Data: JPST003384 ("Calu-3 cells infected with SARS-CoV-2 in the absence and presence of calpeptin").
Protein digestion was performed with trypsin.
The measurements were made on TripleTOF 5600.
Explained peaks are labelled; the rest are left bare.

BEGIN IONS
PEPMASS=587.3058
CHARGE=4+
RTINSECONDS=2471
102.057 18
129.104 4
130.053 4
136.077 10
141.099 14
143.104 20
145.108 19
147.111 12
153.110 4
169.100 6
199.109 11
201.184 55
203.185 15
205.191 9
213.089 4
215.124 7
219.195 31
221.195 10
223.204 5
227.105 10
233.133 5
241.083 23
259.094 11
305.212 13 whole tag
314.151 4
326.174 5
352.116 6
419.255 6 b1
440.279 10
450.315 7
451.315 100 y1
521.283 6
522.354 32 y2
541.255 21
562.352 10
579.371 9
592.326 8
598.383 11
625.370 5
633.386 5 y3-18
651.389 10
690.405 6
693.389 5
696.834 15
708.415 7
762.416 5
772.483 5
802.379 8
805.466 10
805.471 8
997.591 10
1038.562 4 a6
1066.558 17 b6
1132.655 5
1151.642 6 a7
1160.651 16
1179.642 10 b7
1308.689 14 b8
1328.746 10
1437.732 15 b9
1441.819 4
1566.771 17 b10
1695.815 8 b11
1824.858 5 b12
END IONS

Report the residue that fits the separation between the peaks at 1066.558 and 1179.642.
The spacing of 113.084 matches leucine or isoleucine (L/I), whose residue mass is 113.084.

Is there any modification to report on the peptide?
Yep: an iTRAQ 8-plex tag on the N-terminus and an iTRAQ 8-plex tag on K14.

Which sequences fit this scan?
[iTRAQ8plex]-NSFREQLEEEEEAK[iTRAQ8plex]
Posterior probability: 0.99